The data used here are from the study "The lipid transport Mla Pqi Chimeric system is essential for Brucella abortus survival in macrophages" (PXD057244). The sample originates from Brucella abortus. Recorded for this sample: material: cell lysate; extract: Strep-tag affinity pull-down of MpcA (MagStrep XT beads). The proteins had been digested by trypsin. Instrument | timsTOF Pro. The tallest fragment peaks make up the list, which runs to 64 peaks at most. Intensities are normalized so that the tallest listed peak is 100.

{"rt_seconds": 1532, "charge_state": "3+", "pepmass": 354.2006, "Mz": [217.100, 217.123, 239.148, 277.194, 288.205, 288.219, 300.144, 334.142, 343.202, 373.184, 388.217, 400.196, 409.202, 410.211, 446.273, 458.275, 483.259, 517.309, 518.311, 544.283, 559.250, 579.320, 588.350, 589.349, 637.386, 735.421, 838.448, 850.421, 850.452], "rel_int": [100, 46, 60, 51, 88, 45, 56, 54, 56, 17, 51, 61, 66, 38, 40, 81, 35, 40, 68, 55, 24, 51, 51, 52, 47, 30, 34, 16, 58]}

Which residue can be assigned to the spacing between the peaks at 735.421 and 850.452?
They sit 115.031 apart, and that matches aspartate (D) (residue mass 115.027).

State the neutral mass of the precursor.
Computed: 1059.580 Da. Method: (m/z − 1.00728) × 3.

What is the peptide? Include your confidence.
{"IPDFAKDVR": "90%"}

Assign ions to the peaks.
y4 (517.309), y5 (588.350), y6 (735.421), y7 (850.452), b5 (544.283)